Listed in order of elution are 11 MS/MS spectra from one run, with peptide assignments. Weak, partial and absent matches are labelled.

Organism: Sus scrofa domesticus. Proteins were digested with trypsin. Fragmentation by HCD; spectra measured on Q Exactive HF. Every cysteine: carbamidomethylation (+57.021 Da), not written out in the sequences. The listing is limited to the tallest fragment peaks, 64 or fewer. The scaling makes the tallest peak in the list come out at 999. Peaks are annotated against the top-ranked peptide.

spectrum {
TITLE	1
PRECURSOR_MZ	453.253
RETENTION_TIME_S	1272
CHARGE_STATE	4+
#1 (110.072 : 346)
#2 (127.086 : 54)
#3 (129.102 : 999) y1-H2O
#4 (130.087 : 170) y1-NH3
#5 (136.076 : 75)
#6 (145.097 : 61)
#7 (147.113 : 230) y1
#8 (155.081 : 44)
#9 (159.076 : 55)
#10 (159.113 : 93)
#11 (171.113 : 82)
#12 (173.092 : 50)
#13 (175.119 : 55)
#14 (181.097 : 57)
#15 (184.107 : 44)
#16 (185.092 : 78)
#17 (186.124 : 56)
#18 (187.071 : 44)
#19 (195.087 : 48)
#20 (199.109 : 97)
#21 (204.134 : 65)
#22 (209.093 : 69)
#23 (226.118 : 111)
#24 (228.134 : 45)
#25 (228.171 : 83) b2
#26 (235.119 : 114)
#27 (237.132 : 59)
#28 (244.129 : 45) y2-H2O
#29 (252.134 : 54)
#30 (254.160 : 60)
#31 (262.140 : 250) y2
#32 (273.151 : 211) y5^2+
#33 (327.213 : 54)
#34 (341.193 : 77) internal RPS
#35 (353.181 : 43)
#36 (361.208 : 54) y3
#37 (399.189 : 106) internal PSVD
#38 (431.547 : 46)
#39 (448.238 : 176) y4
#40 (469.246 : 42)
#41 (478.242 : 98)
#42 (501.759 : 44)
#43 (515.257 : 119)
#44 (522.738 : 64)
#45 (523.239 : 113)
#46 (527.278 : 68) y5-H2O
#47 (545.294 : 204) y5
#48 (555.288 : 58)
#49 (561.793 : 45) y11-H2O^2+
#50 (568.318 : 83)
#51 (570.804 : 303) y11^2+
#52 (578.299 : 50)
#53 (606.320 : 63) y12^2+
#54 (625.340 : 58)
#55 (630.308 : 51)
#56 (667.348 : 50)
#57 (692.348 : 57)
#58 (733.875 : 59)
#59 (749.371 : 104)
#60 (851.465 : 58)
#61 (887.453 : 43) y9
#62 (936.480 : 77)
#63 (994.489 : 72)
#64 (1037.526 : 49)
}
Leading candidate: VKPTATAPRPSGTPSVDK selected as M+1
Chance of being right: 99%
Other possibilities: none

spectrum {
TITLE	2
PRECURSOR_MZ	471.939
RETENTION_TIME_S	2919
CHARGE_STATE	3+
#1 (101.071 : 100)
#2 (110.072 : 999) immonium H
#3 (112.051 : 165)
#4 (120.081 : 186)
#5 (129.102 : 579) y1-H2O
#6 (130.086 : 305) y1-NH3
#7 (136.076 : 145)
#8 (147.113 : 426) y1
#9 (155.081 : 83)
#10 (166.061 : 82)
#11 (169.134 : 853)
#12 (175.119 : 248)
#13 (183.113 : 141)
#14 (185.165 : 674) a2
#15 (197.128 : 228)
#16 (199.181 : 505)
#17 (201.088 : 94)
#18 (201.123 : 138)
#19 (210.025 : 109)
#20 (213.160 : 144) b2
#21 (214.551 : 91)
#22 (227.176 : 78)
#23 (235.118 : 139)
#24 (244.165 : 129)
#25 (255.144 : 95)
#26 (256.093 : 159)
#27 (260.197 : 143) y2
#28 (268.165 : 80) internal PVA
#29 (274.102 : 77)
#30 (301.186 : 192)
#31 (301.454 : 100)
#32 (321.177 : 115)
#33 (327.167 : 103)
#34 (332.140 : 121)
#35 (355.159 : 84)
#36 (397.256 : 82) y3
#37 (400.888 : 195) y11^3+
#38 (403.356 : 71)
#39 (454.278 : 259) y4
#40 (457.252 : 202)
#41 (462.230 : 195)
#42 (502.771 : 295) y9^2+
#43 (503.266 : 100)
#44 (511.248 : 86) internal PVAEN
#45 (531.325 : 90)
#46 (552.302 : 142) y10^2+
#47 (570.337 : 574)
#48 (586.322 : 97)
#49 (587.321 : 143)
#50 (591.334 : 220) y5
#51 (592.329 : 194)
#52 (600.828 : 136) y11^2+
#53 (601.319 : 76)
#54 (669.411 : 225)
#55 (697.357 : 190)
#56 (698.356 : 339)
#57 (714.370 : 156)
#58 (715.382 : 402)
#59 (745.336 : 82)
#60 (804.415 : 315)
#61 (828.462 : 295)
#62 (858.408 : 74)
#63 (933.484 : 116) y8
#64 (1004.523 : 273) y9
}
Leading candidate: LVPVAENVHGHLK selected as M+1
Chance of being right: 99%
Other possibilities: none

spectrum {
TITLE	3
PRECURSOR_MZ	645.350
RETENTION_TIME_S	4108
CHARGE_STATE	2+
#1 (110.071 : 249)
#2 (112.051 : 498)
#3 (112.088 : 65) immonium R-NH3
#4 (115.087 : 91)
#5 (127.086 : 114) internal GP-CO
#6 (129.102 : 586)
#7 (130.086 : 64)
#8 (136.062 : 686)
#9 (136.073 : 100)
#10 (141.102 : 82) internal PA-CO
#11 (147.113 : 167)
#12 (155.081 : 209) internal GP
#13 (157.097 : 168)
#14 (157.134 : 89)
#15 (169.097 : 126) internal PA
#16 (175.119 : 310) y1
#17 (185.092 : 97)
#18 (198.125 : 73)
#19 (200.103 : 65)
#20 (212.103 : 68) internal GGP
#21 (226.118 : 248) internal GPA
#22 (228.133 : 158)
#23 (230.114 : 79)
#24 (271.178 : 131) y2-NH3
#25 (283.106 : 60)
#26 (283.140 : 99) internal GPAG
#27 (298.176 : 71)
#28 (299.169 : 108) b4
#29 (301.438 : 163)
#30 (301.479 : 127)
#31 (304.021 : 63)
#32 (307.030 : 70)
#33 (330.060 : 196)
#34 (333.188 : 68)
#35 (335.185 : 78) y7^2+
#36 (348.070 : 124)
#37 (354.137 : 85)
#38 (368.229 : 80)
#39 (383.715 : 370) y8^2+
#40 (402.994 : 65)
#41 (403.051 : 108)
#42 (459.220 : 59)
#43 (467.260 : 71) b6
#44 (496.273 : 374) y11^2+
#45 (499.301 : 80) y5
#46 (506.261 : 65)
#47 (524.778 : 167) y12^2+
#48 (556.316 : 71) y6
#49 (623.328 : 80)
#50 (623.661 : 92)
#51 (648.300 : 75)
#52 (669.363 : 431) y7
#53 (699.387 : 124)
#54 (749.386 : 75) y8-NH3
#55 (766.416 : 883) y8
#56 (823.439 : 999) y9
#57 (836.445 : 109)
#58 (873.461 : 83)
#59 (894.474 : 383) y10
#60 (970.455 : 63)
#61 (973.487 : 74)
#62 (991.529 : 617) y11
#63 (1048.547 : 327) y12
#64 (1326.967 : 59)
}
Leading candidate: GALGPAGPP[Oxidation]GGPGLR
Chance of being right: 70%
Other possibilities: none

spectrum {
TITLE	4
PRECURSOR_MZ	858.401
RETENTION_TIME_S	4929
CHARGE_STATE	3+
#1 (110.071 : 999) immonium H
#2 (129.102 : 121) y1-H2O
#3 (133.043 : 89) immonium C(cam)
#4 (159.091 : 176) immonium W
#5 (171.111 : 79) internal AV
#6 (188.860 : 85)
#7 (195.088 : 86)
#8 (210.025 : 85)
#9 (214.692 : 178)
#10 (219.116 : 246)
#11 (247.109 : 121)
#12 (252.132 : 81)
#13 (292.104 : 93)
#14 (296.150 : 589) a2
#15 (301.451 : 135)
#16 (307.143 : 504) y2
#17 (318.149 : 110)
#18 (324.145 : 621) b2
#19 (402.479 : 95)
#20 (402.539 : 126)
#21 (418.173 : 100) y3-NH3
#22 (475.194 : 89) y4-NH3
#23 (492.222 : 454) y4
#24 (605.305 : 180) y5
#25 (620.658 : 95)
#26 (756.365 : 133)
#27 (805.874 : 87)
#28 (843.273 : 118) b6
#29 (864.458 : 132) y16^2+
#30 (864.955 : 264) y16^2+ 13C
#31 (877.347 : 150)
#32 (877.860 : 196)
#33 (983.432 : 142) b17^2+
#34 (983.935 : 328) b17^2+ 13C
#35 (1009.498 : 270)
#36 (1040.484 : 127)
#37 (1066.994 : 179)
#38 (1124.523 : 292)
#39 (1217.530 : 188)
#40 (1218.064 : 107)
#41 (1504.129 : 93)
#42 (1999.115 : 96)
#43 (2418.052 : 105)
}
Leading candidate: HWDDCEPAVSTRPSDIVIGQCK selected as M+3
Chance of being right: 60%
Other possibilities: none

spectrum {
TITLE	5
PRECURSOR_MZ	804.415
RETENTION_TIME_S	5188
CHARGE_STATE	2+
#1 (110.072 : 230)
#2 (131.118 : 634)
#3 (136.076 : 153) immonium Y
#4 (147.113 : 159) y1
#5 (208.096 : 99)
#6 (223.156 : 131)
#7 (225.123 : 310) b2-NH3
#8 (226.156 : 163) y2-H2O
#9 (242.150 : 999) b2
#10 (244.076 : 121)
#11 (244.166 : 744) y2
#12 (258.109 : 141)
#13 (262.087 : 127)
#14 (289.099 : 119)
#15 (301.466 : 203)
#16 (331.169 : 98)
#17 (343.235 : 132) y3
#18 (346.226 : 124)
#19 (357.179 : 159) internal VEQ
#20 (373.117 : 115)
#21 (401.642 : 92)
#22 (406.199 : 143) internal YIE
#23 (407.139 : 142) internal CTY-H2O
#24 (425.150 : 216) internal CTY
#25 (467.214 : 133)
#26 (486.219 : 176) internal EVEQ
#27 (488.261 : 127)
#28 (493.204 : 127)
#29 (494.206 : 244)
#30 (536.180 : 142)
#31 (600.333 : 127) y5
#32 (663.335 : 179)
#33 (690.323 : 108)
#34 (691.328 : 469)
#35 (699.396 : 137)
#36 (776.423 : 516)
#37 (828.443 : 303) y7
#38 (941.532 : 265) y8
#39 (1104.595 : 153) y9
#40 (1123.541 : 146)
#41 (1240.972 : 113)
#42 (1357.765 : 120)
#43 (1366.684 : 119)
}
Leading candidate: LQCTYIEVEQVPK selected as M+1
Chance of being right: 99%
Other possibilities: none

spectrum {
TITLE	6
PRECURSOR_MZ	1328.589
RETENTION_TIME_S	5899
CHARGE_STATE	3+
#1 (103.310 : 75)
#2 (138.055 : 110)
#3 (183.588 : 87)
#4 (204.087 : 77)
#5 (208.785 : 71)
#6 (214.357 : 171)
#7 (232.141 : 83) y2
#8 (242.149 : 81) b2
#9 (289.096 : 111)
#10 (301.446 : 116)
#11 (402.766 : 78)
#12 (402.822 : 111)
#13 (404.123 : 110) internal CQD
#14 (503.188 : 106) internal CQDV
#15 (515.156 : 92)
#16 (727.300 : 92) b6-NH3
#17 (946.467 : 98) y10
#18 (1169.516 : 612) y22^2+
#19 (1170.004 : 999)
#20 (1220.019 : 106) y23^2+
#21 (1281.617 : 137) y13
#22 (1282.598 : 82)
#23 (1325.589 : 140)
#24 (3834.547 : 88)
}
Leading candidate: IQCQDVLECADPITPPGECCPVCPHTTGGGNTNIGR selected as M+3
Chance of being right: 55%
Other possibilities: none

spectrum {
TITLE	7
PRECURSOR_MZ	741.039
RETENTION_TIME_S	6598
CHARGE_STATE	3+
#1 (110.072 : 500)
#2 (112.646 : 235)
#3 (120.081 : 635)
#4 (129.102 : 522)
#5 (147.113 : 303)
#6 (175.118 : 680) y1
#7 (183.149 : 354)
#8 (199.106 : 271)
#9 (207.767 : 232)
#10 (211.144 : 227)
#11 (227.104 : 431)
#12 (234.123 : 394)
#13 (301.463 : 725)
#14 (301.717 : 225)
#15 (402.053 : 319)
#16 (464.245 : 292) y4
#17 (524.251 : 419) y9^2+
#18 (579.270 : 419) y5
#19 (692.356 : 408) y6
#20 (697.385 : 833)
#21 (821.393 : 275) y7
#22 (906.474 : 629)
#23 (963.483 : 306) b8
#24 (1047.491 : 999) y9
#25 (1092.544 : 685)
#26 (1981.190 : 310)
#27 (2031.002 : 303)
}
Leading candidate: KLDDYLNTPLPEEIDTSTR selected as M+1
Chance of being right: 90%
Other possibilities: none

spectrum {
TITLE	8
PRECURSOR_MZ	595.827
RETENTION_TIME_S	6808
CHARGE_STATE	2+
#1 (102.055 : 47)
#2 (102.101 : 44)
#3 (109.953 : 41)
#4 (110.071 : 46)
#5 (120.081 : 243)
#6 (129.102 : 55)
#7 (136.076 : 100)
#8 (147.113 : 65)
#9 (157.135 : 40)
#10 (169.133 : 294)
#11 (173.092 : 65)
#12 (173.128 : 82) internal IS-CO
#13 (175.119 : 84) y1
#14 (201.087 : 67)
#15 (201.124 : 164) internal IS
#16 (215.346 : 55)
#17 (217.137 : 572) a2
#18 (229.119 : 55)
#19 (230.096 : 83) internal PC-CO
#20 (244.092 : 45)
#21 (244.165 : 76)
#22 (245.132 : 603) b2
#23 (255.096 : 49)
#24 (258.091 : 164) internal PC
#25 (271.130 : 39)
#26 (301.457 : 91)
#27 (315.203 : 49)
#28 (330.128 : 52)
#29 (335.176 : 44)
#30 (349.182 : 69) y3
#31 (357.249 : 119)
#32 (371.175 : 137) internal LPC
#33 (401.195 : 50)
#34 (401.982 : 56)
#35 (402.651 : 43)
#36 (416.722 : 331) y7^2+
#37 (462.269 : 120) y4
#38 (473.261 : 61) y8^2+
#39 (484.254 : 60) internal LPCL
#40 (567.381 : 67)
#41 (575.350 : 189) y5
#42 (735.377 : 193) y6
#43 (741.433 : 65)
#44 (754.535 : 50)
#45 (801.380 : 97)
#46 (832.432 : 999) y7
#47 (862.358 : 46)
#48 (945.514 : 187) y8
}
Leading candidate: LMLPCLISSR selected as M+1
Chance of being right: 99%
Other possibilities: none

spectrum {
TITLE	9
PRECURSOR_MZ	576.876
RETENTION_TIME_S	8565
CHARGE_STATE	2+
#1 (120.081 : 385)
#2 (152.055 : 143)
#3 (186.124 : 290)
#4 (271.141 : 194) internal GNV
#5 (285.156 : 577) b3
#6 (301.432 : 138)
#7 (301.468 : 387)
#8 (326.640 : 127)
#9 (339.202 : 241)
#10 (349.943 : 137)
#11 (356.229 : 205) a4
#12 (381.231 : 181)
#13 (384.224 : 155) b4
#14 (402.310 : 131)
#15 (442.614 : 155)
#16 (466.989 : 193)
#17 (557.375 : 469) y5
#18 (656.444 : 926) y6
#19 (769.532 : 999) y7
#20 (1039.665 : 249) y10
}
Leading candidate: LGNVIVVVLAR
Chance of being right: 55%
Other possibilities: LGNVLVVVLAR (40%)

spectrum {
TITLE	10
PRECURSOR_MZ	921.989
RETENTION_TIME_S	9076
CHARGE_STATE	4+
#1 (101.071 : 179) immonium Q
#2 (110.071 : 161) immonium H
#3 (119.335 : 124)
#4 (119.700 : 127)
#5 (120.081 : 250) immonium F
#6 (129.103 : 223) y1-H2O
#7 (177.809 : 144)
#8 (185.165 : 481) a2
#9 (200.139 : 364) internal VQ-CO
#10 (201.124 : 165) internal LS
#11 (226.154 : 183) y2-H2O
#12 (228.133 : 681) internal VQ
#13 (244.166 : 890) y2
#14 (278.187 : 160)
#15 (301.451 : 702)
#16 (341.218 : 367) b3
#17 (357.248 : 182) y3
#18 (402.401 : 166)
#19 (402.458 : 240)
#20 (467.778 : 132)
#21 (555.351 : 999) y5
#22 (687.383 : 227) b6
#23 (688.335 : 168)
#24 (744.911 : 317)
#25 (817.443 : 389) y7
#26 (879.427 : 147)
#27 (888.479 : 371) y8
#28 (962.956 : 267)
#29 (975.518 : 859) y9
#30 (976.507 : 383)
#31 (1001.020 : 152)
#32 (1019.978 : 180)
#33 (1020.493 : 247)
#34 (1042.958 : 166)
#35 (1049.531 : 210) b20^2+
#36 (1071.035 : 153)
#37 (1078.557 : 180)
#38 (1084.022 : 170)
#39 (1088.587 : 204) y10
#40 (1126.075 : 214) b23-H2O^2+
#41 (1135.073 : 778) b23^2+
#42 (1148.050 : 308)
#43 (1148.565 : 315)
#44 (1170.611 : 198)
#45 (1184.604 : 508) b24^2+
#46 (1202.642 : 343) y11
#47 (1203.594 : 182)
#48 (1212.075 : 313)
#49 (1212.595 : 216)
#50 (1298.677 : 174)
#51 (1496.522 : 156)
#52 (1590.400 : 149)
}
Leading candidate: LVQFQAPHLTGPHLGLESGN[Deamidated]GGGVINLSAFDPTLPK selected as M+2
Chance of being right: 90%
Other possibilities: none

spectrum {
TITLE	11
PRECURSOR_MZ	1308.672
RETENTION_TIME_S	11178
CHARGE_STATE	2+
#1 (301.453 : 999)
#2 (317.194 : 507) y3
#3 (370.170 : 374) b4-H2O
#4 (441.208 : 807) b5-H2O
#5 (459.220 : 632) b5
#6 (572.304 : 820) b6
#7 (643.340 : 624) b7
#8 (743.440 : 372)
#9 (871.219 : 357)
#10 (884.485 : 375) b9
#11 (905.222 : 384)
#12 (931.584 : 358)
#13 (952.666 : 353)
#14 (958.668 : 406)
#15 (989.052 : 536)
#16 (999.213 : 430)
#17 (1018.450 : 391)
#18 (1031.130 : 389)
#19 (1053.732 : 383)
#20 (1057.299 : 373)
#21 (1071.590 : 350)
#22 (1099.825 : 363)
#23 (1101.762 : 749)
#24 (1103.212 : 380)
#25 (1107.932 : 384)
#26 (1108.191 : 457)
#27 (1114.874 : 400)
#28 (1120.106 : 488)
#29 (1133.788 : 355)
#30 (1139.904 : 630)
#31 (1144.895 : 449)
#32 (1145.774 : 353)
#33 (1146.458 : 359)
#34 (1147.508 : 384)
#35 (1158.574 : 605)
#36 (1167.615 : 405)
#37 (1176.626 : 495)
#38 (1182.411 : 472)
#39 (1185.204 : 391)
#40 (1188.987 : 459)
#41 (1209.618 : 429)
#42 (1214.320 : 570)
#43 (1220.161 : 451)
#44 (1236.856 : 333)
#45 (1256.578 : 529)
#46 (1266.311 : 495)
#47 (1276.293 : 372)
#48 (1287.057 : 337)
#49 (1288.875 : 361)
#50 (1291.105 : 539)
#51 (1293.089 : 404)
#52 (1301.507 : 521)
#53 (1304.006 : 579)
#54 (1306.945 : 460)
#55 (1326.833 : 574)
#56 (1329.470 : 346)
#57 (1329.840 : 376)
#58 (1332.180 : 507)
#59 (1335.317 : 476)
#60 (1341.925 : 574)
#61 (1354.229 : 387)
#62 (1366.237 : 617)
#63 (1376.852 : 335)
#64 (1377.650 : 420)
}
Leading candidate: [Carbamyl]-AVSSAIAQLLGEVAQGNENYAGIAAR
Chance of being right: 40%
Other possibilities: none